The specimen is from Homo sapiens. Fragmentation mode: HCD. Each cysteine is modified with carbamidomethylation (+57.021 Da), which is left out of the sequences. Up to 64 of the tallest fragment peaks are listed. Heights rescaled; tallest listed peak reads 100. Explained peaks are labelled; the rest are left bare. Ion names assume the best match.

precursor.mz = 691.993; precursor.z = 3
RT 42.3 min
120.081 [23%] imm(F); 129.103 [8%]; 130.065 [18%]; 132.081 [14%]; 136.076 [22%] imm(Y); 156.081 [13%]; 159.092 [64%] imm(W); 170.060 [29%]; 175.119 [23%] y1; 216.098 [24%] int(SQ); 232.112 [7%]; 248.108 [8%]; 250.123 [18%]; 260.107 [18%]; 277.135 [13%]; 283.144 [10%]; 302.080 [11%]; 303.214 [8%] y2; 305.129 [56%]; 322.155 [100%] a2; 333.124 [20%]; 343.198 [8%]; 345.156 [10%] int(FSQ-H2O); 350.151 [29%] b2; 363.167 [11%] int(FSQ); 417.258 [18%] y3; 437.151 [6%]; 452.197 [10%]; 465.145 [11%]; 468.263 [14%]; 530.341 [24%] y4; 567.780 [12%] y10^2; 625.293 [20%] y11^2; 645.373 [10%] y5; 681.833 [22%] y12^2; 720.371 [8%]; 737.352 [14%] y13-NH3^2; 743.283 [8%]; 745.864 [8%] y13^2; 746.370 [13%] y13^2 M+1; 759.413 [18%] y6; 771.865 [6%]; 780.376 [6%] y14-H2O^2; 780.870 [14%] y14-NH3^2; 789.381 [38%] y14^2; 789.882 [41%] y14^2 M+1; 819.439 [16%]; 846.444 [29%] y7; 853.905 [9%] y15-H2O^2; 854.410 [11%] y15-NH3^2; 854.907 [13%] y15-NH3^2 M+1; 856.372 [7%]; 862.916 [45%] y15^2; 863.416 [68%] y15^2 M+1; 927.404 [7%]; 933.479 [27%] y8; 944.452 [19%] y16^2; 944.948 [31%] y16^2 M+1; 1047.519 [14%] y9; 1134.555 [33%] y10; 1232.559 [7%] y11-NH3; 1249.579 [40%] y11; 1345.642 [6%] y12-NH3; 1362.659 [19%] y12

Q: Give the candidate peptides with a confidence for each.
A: WYFSQLDSNSSNDINKR
Conf.: 0.99